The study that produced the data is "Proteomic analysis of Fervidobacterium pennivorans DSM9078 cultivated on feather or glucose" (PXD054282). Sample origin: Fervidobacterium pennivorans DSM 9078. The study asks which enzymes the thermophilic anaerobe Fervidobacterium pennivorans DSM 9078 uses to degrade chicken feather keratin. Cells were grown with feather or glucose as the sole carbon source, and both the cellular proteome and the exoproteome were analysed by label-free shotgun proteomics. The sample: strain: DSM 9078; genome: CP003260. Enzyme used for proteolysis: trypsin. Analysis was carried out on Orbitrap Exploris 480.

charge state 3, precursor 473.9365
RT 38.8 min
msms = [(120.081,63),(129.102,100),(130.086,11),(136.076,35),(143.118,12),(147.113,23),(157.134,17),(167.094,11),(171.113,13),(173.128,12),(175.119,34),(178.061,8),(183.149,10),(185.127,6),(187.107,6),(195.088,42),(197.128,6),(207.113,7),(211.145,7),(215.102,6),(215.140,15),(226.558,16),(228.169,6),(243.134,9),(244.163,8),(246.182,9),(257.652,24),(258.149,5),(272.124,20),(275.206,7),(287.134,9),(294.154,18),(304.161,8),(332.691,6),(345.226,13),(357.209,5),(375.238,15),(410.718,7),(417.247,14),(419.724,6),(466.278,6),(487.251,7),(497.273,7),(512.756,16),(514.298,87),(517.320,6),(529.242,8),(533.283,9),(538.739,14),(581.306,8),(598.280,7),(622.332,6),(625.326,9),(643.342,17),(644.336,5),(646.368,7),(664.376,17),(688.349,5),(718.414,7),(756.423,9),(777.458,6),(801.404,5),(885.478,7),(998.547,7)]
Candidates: {"GHVKIEIEPLER": "firm"}
Modifications: none | Elemental formula: C63H106N18O19 | Calculated mass: 1418.7882 Da | Intensity explained: 37% | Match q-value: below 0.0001 | Protein: Elongation factor G (Ferpe_0029, H9U9J8) | Taxon: Fervidobacterium pennivorans
Ion assignments: a2 = 167.094 | y1 = 175.119 | b2 = 195.088 | y4 2+ = 257.652 | y2-NH3 = 287.134 | b3 = 294.154 | y2 = 304.161 | b6 2+ = 332.691 | y3 = 417.247 | y4-NH3 = 497.273 | y4 = 514.298 | b5-H2O = 517.320 | y5-H2O = 625.326 | y5 = 643.342 | b6-H2O = 646.368 | b6 = 664.376 | y6 = 756.423 | b7 = 777.458 | y7 = 885.478 | y8 = 998.547